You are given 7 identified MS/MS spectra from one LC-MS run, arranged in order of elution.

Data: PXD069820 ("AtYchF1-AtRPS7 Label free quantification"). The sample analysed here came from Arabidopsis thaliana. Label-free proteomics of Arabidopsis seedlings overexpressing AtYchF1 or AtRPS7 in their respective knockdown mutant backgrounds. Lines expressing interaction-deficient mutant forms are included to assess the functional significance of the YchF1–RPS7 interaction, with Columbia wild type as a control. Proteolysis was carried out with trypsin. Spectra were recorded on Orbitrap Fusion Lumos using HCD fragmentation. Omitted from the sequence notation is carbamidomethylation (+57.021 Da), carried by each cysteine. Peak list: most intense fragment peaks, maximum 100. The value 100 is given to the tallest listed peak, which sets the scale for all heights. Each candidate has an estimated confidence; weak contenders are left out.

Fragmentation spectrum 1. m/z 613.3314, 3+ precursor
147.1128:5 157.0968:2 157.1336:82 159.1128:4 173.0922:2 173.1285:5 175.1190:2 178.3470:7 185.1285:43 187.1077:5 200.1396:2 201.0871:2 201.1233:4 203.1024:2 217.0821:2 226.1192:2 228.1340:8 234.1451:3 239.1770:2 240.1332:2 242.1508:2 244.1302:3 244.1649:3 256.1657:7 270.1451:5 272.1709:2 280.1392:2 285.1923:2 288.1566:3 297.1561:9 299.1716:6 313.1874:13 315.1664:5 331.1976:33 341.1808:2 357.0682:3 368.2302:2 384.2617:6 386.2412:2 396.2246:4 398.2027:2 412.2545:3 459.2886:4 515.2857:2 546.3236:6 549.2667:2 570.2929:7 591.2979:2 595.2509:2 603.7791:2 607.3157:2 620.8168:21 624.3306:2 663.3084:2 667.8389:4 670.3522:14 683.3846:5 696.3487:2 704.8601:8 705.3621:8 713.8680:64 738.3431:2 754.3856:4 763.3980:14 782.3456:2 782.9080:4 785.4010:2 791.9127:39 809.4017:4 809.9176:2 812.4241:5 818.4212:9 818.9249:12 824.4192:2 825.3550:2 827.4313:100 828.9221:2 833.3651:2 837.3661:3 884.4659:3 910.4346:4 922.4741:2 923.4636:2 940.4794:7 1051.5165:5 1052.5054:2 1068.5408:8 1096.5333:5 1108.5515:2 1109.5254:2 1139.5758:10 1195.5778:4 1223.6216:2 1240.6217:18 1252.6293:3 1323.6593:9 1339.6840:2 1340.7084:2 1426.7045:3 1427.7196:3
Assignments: 147.1128 is y_1, 157.0968 is y_3-H2O++, 157.1336 is a_2, 159.1128 is internal VS-CO, 173.0922 is internal TA, 173.1285 is internal VT-CO, 185.1285 is b_2, 187.1077 is internal VS, 201.1233 is internal VT, 226.1192 is internal GVS-H2O, 228.1340 is internal AGV, 234.1451 is y_2, 242.1508 is internal IAG, 244.1302 is internal GVS, 256.1657 is b_3, 270.1451 is internal SVT-H2O, 285.1923 is a_4, 288.1566 is internal SVT, 313.1874 is b_4, 315.1664 is internal AGVS, 331.1976 is y_3, 384.2617 is a_5, 398.2027 is y_7-NH3++, 412.2545 is b_5, 459.2886 is y_4, 546.3236 is y_5, 570.2929 is y_10++, 620.8168 is y_11++, 670.3522 is y_12++, 683.3846 is y_6, 704.8601 is y_13-H2O++, 705.3621 is y_13-NH3++, 713.8680 is y_13++, 754.3856 is b_15++, 763.3980 is y_14++, 782.9080 is y_15-H2O++, 791.9127 is y_15++, 812.4241 is y_7, 818.4212 is y_16-H2O++, 818.9249 is y_16-NH3++, 827.4313 is y_16++, 922.4741 is y_8-H2O, 923.4636 is y_8-NH3, 940.4794 is y_8, 1051.5165 is y_9-NH3, 1068.5408 is y_9, 1139.5758 is y_10, 1240.6217 is y_11, 1339.6840 is y_12
Shortlist:
  AIAGVSVTAQQEHSKPSK (99%)
Elemental formula: C78H132N24O27; Monoisotopic mass: 1836.9694 Da; Intensity explained: 81%; Backbone bonds with an ion: 16 of 17; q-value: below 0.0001

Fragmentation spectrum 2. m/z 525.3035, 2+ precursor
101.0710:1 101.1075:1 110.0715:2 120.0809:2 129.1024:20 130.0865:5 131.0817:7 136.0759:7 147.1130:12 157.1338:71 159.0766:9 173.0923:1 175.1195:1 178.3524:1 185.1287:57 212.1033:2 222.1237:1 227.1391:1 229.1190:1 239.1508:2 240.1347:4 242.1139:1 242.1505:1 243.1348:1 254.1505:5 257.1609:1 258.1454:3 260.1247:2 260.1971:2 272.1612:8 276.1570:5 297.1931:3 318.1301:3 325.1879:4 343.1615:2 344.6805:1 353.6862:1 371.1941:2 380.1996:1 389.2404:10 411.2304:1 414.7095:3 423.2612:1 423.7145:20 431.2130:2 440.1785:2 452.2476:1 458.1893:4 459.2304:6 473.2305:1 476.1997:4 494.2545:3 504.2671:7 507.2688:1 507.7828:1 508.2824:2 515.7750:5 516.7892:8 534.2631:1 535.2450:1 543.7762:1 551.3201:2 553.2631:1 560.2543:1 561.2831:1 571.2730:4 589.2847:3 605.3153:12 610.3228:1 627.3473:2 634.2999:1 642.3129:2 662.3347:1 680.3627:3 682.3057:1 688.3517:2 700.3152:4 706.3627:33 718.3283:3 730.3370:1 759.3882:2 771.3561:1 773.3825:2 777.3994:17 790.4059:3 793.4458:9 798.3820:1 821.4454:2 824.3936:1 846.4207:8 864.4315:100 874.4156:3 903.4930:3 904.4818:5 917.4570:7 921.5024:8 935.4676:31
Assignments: 101.0710 is Q immonium, 101.1075 is a_1, 129.1024 is y_1-H2O, 130.0865 is y_1-NH3, 136.0759 is Y immonium, 147.1130 is y_1, 239.1508 is b_2-H2O, 240.1347 is b_2-NH3, 257.1609 is b_2, 260.1971 is y_2, 423.2612 is y_3, 452.2476 is b_7++, 516.7892 is prec-NH3++, 551.3201 is y_4, 610.3228 is b_5-NH3, 627.3473 is b_5, 680.3627 is y_5, 773.3825 is b_6-NH3, 790.4059 is b_6, 793.4458 is y_6, 903.4930 is b_7, 904.4818 is y_7-NH3, 921.5024 is y_7
Shortlist:
  KQLEQYLK (90%)
Elemental formula: C48H80N12O14; Monoisotopic mass: 1048.5917 Da; Intensity explained: 17%; Backbone bonds with an ion: 7 of 7; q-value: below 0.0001
Apparently also in the isolation window: LASATTDLEK/2 at m/z 524.78, with 185.1287 is b_2, 272.1612 is b_3, 276.1570 is y_2, 389.2404 is y_3, 504.2671 is y_4, 605.3153 is y_5, 706.3627 is y_6, 777.3994 is y_7, 864.4315 is y_8, 935.4676 is y_9

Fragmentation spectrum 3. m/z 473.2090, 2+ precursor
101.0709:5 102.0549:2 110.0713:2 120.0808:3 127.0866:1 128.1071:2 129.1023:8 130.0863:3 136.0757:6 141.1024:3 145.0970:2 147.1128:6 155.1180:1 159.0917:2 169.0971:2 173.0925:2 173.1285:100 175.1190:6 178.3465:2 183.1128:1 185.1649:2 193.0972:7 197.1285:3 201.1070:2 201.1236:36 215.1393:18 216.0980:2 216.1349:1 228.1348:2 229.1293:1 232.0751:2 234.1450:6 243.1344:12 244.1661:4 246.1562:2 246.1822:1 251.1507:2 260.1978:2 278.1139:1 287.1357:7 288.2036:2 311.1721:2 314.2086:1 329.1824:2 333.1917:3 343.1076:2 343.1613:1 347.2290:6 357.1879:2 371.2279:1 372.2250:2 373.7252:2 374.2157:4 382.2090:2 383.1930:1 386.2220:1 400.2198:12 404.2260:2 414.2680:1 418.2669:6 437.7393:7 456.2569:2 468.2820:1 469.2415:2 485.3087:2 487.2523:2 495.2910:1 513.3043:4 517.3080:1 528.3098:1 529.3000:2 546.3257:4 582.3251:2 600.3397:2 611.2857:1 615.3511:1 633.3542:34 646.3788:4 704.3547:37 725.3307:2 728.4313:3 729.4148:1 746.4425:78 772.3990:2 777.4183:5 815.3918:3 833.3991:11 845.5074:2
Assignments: 129.1023 is y_1-H2O, 130.0863 is y_1-NH3, 136.0757 is Y immonium, 147.1128 is y_1, 159.0917 is W immonium, 193.0972 is a_2, 333.1917 is y_2, 611.2857 is y_4, 725.3307 is y_5
Shortlist:
  GYNYDWK (90%)
Elemental formula: C45H56N10O13; Monoisotopic mass: 944.4028 Da; Intensity explained: 7%; Backbone bonds with an ion: 4 of 6; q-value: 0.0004
Apparently also in the isolation window: TVISQALSK/2 at m/z 473.78, with 201.1236 is b_2, 234.1450 is y_2, 314.2086 is b_3, 347.2290 is y_3, 418.2669 is y_4, 529.3000 is b_5, 546.3257 is y_5, 600.3397 is b_6, 633.3542 is y_6, 746.4425 is y_7, 845.5074 is y_8

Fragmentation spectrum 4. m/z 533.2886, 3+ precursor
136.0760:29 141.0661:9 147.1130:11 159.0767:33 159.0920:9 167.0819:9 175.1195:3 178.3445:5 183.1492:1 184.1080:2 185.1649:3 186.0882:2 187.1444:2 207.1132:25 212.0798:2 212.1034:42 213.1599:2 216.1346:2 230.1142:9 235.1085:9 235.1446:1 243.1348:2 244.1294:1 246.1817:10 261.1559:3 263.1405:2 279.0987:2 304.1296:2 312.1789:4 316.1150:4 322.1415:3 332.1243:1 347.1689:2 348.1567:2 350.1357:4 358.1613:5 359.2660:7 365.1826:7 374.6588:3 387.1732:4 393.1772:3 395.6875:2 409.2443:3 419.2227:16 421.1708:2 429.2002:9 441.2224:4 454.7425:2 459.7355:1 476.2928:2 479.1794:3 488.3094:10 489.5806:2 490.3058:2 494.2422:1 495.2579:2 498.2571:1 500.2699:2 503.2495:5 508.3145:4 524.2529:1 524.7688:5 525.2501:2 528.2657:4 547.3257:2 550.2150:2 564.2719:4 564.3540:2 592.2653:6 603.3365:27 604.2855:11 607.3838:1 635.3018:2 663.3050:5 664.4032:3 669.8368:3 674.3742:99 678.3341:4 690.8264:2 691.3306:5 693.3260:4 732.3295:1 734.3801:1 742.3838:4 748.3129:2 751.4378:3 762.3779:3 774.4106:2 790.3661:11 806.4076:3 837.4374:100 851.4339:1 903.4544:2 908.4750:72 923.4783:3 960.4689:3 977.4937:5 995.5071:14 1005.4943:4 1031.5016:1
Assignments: 136.0760 is Y immonium, 147.1130 is y_1, 246.1817 is y_2, 409.2443 is y_3, 490.3058 is b_4, 508.3145 is y_4, 547.3257 is b_5, 607.3838 is y_5, 664.4032 is y_6, 751.4378 is y_7, 923.4783 is y_9
Shortlist:
  KVYVGQGDSGVVYVK (90%)
Elemental formula: C73H116N18O22; Monoisotopic mass: 1596.8512 Da; Intensity explained: 9%; Backbone bonds with an ion: 10 of 14; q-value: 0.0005
Apparently also in the isolation window: SKYDAAGIWYEHR/3 at m/z 532.59, with 175.1195 is y_1, 216.1346 is b_2, 312.1789 is y_2, 441.2224 is y_3, 604.2855 is y_4, 693.3260 is b_7, 790.3661 is y_5, 806.4076 is b_8, 903.4544 is y_6, 960.4689 is y_7, 1031.5016 is y_8

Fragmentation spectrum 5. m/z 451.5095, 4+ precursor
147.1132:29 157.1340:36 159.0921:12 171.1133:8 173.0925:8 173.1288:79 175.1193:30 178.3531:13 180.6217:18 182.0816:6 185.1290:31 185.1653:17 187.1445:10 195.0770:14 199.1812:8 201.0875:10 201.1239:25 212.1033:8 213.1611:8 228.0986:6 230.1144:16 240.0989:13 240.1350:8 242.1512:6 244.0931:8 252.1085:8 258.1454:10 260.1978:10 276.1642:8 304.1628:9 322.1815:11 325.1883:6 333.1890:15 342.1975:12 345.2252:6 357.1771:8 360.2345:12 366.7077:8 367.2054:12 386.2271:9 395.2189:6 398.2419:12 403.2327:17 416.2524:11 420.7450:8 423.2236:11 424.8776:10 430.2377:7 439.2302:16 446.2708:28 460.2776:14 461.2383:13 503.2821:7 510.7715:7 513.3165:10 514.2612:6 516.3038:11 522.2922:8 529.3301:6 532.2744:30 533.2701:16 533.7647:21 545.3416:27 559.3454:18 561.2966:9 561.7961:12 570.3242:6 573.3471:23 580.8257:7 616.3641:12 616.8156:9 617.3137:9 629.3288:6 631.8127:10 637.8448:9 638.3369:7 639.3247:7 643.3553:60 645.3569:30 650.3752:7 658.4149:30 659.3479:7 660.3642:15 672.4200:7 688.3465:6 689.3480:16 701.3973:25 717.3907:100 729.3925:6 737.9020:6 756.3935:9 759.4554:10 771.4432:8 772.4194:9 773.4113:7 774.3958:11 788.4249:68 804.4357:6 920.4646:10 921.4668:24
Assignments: 159.0921 is y_4+++, 175.1193 is y_1, 180.6217 is y_3++, 322.1815 is y_6++, 360.2345 is y_3, 386.2271 is y_7++, 398.2419 is b_4-H2O, 416.2524 is b_4, 516.3038 is y_9++, 529.3301 is b_5, 580.8257 is b_10++, 629.3288 is y_11-NH3++, 637.8448 is y_11++, 643.3553 is y_6, 729.3925 is y_13-NH3++, 737.9020 is y_13++, 771.4432 is y_7, 772.4194 is b_7
Shortlist:
  KSLSINEFLKPADGKR (99%)
Elemental formula: C80H135N23O24; Monoisotopic mass: 1802.0050 Da; Intensity explained: 16%; Backbone bonds with an ion: 9 of 15; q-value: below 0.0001

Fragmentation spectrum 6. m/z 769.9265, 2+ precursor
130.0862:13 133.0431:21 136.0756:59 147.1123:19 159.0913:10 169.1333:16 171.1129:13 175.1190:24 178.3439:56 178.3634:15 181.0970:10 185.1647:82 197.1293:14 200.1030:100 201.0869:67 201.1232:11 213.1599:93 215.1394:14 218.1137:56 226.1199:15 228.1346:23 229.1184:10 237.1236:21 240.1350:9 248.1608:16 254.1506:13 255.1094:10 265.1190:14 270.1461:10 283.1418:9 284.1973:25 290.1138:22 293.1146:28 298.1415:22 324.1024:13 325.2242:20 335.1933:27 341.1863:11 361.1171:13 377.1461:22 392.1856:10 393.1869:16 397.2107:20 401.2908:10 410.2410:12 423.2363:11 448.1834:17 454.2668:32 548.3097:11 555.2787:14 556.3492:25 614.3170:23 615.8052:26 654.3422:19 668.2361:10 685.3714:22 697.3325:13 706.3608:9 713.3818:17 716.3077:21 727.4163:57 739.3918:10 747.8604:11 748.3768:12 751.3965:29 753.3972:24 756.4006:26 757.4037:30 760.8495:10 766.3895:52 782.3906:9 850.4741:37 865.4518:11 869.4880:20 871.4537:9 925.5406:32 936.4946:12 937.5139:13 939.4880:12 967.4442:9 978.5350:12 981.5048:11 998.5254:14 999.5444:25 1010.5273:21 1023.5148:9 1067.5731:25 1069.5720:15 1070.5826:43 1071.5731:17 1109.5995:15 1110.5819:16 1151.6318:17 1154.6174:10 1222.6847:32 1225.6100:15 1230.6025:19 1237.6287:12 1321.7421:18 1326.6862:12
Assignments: 185.1647 is a_2, 200.1030 is y_2-H2O, 201.0869 is y_2-NH3, 213.1599 is b_2, 218.1137 is y_2, 284.1973 is b_3, 298.1415 is internal PEA, 325.2242 is internal PVK, 397.2107 is internal PEAV, 454.2668 is b_5-H2O, 614.3170 is y_6, 713.3818 is y_14++, 871.4537 is y_8, 925.5406 is b_9, 1067.5731 is y_10, 1151.6318 is b_11, 1154.6174 is y_11, 1222.6847 is b_12, 1237.6287 is y_12-H2O, 1321.7421 is b_13, 1326.6862 is y_13
Shortlist:
  IVATSPVKEPEAVQA (99%)
Elemental formula: C68H115N17O23; Monoisotopic mass: 1537.8352 Da; Intensity explained: 33%; Backbone bonds with an ion: 10 of 14; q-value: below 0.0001

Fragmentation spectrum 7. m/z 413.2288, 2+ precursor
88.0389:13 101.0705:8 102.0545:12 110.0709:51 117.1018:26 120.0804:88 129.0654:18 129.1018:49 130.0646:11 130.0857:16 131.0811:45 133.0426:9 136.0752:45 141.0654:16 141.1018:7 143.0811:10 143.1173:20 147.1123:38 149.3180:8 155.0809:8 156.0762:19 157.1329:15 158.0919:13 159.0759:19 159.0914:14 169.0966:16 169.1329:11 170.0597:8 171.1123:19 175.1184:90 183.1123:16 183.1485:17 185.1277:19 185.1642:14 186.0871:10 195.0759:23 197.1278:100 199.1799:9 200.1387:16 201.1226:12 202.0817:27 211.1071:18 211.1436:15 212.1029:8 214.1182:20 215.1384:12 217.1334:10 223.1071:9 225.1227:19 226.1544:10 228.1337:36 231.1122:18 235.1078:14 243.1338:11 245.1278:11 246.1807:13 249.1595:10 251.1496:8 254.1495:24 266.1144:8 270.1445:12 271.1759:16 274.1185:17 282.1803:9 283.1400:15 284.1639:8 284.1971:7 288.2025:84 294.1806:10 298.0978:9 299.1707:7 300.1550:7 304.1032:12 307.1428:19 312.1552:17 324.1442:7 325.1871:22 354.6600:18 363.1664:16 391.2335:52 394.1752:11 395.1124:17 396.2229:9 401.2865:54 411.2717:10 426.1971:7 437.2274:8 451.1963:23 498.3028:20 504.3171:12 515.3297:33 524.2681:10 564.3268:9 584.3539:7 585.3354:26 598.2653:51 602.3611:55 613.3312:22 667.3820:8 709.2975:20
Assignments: 120.0804 is F immonium, 129.1018 is y_1-H2O, 130.0857 is y_1-NH3, 131.0811 is a_2, 136.0752 is Y immonium, 141.0654 is b_2-H2O, 147.1123 is y_1, 159.0759 is b_2, 294.1806 is y_2, 391.2335 is y_3, 504.3171 is y_4, 667.3820 is y_5
Shortlist:
  SAYLPFK (99%)
Elemental formula: C41H60N8O10; Monoisotopic mass: 824.4432 Da; Intensity explained: 20%; Backbone bonds with an ion: 5 of 6; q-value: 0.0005